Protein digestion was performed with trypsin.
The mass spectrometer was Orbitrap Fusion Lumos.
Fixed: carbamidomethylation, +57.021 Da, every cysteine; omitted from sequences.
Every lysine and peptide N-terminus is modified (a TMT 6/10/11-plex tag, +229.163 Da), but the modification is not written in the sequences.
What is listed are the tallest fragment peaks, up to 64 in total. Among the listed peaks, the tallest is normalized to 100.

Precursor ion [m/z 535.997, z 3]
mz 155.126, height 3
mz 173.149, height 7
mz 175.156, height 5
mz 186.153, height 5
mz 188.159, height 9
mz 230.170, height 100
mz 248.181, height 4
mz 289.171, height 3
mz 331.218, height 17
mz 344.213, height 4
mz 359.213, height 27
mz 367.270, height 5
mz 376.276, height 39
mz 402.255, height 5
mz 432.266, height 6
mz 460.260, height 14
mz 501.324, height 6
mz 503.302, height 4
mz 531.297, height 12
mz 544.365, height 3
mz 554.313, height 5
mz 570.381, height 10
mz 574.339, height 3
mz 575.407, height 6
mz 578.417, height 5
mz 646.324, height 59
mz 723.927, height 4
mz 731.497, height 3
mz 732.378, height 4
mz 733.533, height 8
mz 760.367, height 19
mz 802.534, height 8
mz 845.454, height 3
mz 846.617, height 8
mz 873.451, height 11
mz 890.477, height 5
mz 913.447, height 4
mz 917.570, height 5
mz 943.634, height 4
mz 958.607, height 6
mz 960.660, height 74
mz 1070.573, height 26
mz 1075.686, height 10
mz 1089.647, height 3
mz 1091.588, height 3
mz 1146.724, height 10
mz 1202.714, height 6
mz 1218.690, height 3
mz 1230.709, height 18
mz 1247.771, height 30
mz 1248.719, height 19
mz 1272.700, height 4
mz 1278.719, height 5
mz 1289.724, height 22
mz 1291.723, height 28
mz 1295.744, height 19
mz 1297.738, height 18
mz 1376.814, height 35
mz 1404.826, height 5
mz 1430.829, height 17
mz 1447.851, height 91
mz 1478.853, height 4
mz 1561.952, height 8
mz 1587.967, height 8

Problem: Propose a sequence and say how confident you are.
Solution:
- ETADNLKK [secure, 99%]

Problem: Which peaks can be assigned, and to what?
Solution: tag ion (230.170), y_4 (960.660), b_4 (646.324), y_1 (376.276), y_7 (1247.771), b_1 (359.213), b_5 (760.367), b_7 (1230.709), a_1 (331.218), b_2 (460.260), b_3 (531.297), b_6 (873.451), y_5 (1075.686), y_6 (1146.724), y_3 (846.617), y_2 (733.533), a_2 (432.266), a_7 (1202.714), y_2^2 (367.270), a_3 (503.302), y_4-NH3 (943.634), a_6 (845.454)

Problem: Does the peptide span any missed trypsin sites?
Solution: Missed cleavage count: 1; located after K7.

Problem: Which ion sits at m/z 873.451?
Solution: The ion b_6 accounts for m/z 873.451: the first 6 residues (ETADNL), charge 1+.